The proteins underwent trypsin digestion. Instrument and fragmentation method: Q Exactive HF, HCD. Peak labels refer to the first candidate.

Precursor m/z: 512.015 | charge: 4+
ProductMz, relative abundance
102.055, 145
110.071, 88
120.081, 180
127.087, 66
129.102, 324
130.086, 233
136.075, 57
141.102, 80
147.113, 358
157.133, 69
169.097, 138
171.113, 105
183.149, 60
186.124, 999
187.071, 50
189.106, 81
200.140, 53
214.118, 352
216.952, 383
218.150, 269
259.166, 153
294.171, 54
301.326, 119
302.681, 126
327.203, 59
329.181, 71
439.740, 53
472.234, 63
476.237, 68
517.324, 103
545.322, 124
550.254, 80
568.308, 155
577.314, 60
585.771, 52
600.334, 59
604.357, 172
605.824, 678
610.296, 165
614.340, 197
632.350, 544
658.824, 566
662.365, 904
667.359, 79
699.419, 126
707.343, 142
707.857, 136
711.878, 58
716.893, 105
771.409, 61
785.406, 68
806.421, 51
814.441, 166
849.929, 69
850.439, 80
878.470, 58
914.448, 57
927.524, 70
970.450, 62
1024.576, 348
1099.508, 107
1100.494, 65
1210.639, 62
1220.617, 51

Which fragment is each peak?
mz,ion
147.113,y1
218.150,y2
476.237,y4
610.296,y10^2
658.824,y11^2
707.343,y12^2
545.322,b5
632.350,b6
711.878,b13^2
785.406,b14^2
849.929,b15^2
914.448,b16^2
129.102,y1-H2O
130.086,y1-NH3
200.140,y2-H2O
329.181,y3-H2O
614.340,b6-H2O
157.133,a2
517.324,a5
604.357,a6
102.055,imm. E
110.071,imm. H
120.081,imm. F

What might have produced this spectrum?
AIRGFSPPHRICSFEEAK (99%)

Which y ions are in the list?
y1, y2, y4, y10, y11 and y12.

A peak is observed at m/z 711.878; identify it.
m/z 711.878: b13^2, the first 13 residues (AIRGFSPPHRICS), charge 2+.

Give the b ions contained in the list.
b5, b6, b13, b14, b15 and b16.